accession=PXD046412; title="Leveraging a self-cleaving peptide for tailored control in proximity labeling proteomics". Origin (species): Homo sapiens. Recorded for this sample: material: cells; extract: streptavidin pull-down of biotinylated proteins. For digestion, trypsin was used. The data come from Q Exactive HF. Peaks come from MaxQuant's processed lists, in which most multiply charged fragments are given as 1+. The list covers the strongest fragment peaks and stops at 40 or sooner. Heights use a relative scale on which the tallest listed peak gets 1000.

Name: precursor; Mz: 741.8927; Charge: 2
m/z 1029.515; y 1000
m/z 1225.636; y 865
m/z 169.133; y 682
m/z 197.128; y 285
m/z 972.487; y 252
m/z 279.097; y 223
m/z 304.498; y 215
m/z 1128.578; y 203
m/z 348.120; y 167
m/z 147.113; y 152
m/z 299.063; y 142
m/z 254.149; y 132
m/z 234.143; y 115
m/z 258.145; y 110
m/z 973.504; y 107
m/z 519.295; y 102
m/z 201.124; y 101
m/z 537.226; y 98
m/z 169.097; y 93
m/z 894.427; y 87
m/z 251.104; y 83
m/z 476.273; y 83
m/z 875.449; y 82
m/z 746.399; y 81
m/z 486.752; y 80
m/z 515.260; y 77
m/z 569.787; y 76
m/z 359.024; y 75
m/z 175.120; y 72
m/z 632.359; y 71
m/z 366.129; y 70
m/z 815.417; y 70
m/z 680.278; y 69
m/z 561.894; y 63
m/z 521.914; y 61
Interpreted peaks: 1029.515 (y10+); 1225.636 (y12+); 169.133 (int(PV-CO)); 197.128 (int(PV)); 972.487 (y9+); 1128.578 (y11+); 147.113 (y1+); 254.149 (int(PVG)); 234.143 (y2+); 258.145 (b3+); 201.124 (int(LS)); 476.273 (y4+); 875.449 (y8+); 746.399 (y7+); 486.752 (y9++); 515.260 (y10++); 632.359 (y6+)
Candidates:
- SGLPVGPENGVELSK (prob. 0.99)
Chemical formula: C64H107N17O23
Calculated monoisotopic mass: 1481.7726 Da
Intensity explained: 70%
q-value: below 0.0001
Source protein: Signal recognition particle receptor subunit alpha (SRPRA, P08240)
Residues: 192-206
Species: Homo sapiens
Stretches of unproven order: S1-L3, G10-V11, E12-L13